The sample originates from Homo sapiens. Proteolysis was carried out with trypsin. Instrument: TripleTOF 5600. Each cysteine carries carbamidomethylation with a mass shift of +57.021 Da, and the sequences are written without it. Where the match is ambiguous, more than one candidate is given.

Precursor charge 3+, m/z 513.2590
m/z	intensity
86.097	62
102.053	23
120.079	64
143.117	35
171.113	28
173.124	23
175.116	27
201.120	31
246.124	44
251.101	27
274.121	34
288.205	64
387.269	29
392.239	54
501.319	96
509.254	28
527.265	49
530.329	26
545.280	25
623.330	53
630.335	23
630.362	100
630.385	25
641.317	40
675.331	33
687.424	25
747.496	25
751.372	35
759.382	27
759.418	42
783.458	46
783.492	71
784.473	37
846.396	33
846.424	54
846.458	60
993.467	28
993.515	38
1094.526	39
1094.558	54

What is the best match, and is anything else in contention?
AVSWTFSEENVIR
Match probability: 0.99

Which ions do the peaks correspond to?
86.097 -> imm. L/I | 120.079 -> imm. F | 143.117 -> a2 | 171.113 -> b2 | 175.116 -> y1 | 246.124 -> internal SW-28 | 274.121 -> internal SW | 288.205 -> y2 | 387.269 -> y3 | 501.319 -> y4 | 527.265 -> b5-18 | 545.280 -> b5 | 630.362 -> y5 | 675.331 -> y11-18^2 | 759.418 -> y6 | 846.424 -> y7 | 993.515 -> y8 | 1094.558 -> y9

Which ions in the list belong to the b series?
b2 and b5.

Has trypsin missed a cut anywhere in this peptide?
No missed cleavages.